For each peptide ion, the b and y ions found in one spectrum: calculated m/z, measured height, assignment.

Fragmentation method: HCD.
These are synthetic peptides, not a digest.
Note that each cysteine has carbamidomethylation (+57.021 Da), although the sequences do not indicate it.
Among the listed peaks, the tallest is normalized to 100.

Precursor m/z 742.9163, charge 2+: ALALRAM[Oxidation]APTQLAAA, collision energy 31
BEGIN PEAKS
161.092;13 [y2]
185.128;23 [b2]
232.129;7 [y3]
256.166;16 [b3]
345.213;4 [y4]
369.250;2 [b4]
372.215;1 [b7²⁺]
407.734;5 [b8²⁺]
456.260;8 [b9²⁺]
473.272;1 [y5]
506.784;17 [b10²⁺]
525.351;9 [b5]
570.813;100 [b11²⁺]
574.320;1 [y6]
627.355;96 [b12²⁺]
662.874;21 [b13²⁺]
671.372;5 [y7]
698.392;4 [b14²⁺]
742.409;4 [y8]
743.423;23 [b7]
814.460;45 [b8]
911.513;1 [b9]
1012.561;11 [b10]
1116.583;1 [y11]
1140.619;31 [b11]
1229.667;1 [y12]
1253.703;7 [b12]
1300.704;1 [y13]
1324.741;3 [b13]
END PEAKS

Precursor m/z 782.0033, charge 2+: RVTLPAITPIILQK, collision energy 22
BEGIN PEAKS
147.113;41 [y1]
275.171;53 [y2]
388.255;54 [y3]
470.309;20 [b4]
501.340;16 [y4]
531.837;46 [b10²⁺]
588.379;95 [b11²⁺]
644.921;42 [b12²⁺]
711.476;53 [y6]
751.482;62 [b7]
812.524;47 [y7]
852.530;100 [b8]
1062.667;32 [b10]
1175.751;50 [b11]
1288.835;58 [b12]
1416.894;18 [b13]
END PEAKS

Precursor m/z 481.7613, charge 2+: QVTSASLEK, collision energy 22
BEGIN PEAKS
147.113;14 [y1]
228.134;32 [b2]
276.155;10 [y2]
317.674;3 [y6²⁺]
329.182;3 [b3]
368.198;86 [y7²⁺]
389.239;8 [y3]
416.214;1 [b4]
417.732;2 [y8²⁺]
476.271;47 [y4]
487.251;1 [b5]
547.309;42 [y5]
574.283;1 [b6]
634.341;61 [y6]
735.388;100 [y7]
816.410;1 [b8]
834.457;5 [y8]
END PEAKS

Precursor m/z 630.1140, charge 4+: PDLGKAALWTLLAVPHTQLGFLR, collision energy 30
BEGIN PEAKS
175.119;1 [y1]
213.087;15 [b2]
326.171;5 [b3]
327.184;2 [b7²⁺]
383.727;3 [b8²⁺]
476.766;8 [b9²⁺]
486.275;8 [y8²⁺]
492.293;5 [y4]
511.287;4 [b5]
527.290;12 [b10²⁺]
534.801;100 [y9²⁺]
582.325;3 [b6]
583.832;8 [b11²⁺]
584.335;21 [y10²⁺]
605.377;3 [y5]
619.854;28 [y11²⁺]
653.362;8 [b7]
676.396;46 [y12²⁺]
731.428;3 [y20³⁺]
732.938;22 [y13²⁺]
733.436;21 [y6]
766.446;14 [b8]
783.462;17 [y14²⁺]
807.465;7 [y22³⁺]
834.483;14 [y7]
876.501;4 [y15²⁺]
952.525;7 [b9]
968.562;2 [y17²⁺]
971.542;5 [y8]
1053.573;9 [b10]
1068.595;47 [y9]
1166.657;3 [b11]
1167.663;5 [y10]
END PEAKS

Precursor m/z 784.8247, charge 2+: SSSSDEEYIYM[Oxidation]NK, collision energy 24
BEGIN PEAKS
147.113;4 [y1]
175.071;17 [b2]
261.156;21 [y2]
262.103;3 [b3]
349.135;3 [b4]
408.191;35 [y3]
464.162;12 [b5]
553.247;2 [y8²⁺]
571.254;100 [y4]
593.205;8 [b6]
610.761;1 [y9²⁺]
654.277;2 [y10²⁺]
684.339;43 [y5]
697.793;11 [y11²⁺]
722.247;11 [b7]
741.309;2 [y12²⁺]
847.402;49 [y6]
885.311;13 [b8]
976.444;29 [y7]
998.395;11 [b9]
1105.487;20 [y8]
1161.458;3 [b10]
1220.514;17 [y9]
1307.546;16 [y10]
1394.578;11 [y11]
1422.537;1 [b12]
1481.610;1 [y12]
END PEAKS

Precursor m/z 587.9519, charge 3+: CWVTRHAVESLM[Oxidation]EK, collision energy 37
BEGIN PEAKS
147.113;100 [y1]
276.155;45 [y2]
347.117;37 [b2]
420.700;58 [b6²⁺]
423.191;15 [y3]
456.219;17 [b7²⁺]
505.753;11 [b8²⁺]
570.274;37 [b9²⁺]
608.311;9 [y10²⁺]
613.790;16 [b10²⁺]
623.307;10 [y5]
658.835;14 [y11²⁺]
703.334;17 [b5]
708.369;56 [y12²⁺]
752.349;31 [y6]
840.393;15 [b6]
851.418;11 [y7]
END PEAKS